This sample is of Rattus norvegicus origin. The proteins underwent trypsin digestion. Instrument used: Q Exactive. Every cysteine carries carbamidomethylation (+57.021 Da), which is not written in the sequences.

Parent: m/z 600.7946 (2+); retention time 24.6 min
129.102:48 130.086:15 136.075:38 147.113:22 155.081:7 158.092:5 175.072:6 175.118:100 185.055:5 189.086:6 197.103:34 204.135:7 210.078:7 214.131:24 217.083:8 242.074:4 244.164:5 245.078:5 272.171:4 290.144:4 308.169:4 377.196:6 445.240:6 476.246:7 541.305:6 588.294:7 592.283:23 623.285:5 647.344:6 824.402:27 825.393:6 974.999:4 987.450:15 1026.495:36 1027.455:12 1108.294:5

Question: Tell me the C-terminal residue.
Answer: The residue is arginine (R).

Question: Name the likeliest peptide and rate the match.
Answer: GRYPNHSVDR
Assignment confidence: 0.99

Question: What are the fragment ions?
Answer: 136.075 imm(Y); 158.092 y1-NH3; 175.118 y1; 197.103 b2-NH3; 214.131 b2; 290.144 y2; 377.196 b3; 476.246 y4; 588.294 b5; 592.283 parent-NH3^2+; 824.402 y7; 987.450 y8; 1026.495 b9

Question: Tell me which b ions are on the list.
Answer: b2, b3, b5 and b9.